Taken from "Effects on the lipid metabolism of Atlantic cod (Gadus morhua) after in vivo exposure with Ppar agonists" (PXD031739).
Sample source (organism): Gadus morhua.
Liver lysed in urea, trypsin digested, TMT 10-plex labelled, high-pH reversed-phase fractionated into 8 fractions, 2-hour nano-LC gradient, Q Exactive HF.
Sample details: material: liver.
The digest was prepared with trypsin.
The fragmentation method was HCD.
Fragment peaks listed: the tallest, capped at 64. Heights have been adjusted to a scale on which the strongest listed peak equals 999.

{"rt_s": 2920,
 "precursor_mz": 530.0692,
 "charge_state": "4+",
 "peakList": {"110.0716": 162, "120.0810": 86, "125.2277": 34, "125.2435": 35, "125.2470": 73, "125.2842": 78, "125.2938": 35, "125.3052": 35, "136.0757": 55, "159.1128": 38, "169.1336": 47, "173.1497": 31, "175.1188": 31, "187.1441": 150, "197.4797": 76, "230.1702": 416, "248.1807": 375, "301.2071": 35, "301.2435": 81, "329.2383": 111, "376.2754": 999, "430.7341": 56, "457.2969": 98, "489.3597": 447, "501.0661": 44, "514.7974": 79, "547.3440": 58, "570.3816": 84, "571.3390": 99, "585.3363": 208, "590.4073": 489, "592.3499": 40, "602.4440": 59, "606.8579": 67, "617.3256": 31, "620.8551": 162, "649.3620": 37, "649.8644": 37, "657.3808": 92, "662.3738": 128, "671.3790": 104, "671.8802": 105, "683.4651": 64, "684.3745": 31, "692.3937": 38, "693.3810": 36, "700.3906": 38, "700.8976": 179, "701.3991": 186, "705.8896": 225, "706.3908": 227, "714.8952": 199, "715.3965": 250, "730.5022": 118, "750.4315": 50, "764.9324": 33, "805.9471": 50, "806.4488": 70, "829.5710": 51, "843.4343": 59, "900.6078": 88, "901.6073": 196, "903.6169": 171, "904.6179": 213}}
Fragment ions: 376.2754 [y1], 489.3597 [y2], 590.4073 [y3], 301.2071 [b1], 617.3256 [b4], 430.7341 [b6++], 585.3363 [b9++], 620.8551 [b10++], 671.3790 [b11++], 714.8952 [b12++], 843.4343 [b6-NH3], 662.3738 [b11-H2O++], 705.8896 [b12-H2O++], 805.9471 [b14-H2O++], 230.1702 [whole tag], 671.8802 [b11++ isotope], 706.3908 [b12-H2O++ isotope], 715.3965 [b12++ isotope], 806.4488 [b14-H2O++ isotope]
Rank 1: [+229.1629]-AC[+57.0215]GVSRPVIATSVTIK[+229.1629]
Match confidence: near certain, 99%
Not ruled out: none in contention
Intensity explained: 53%; Cleavages seen: 10 of 15; From protein: NHP2-like protein 1 (snu13b, A0A8C5FJ16); Location: 94-109; Neutral mass: 2116.248 Da; Residues whose order the peaks leave open: C2-V4, S5-R6, P7-I9